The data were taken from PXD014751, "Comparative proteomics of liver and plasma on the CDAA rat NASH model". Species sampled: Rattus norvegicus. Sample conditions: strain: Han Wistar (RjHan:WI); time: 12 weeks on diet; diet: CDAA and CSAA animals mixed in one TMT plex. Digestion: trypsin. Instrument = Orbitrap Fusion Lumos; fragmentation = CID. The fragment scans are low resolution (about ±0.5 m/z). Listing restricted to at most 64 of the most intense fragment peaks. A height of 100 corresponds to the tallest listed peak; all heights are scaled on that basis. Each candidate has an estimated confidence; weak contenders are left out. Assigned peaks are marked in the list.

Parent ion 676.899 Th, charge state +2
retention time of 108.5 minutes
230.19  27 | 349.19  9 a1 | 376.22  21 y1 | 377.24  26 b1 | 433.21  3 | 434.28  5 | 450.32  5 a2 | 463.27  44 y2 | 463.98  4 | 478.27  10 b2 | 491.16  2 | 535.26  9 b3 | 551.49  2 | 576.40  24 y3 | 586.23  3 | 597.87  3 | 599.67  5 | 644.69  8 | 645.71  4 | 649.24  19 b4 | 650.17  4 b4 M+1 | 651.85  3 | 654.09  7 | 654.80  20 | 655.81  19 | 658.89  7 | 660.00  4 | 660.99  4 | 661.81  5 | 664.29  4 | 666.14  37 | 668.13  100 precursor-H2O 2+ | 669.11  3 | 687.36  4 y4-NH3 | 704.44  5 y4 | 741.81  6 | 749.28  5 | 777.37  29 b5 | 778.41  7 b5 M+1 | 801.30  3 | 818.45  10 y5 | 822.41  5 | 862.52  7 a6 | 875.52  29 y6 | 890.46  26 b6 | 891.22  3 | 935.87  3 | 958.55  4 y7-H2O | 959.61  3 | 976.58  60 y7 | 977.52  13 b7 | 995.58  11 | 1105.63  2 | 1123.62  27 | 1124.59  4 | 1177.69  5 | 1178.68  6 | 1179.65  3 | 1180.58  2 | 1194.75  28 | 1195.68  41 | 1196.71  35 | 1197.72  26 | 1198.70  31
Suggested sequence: (+229.16)-FTGNQISK(+229.16) - firm
Intensity explained: 52% | Bonds covered: 7 of 7 | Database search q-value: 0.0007 | Measured neutral mass: 1351.783 Da | Order not shown by the fragments: none